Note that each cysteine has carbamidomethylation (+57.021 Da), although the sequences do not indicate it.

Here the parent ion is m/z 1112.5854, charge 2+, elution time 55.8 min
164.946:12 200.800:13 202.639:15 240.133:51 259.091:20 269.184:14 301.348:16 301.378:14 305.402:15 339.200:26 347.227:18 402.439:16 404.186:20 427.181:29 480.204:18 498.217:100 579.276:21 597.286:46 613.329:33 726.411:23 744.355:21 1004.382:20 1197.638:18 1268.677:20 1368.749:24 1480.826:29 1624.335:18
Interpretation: (+42.01)-TDPAAVFIVATEAGILHELSK
ID confidence: strong, 90%
Formula: C101H162N24O32
Share of listed intensity explained: 71%
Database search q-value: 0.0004
From protein: Quinolinate synthase (nadA, A5FCK1)
Location: 224-244
Precursor neutral mass: 2223.156 Da
Residues whose order the peaks leave open: T1-D2, P3-A4, I8-V9, T11-I15, H17-E18, L19-K21
Peak labels: internal-PAA = 240.133, b2 = 259.091, internal-PAAV = 339.200, y3 = 347.227, b4 = 427.181, b5-H2O = 480.204, b5 = 498.217, b6-H2O = 579.276, b6 = 597.286, y5 = 613.329, y6 = 726.411, b7 = 744.355, y11 = 1197.638, y12 = 1268.677, y14 = 1480.826

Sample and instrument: Biological source: Flavobacterium johnsoniae UW101. Conditions of this sample: strain: UW101; material: soluble fraction; extract: SDS-PAGE gel bands, trypsin digest. Digestion enzyme: trypsin. For these measurements the instrument was Orbitrap Fusion Lumos.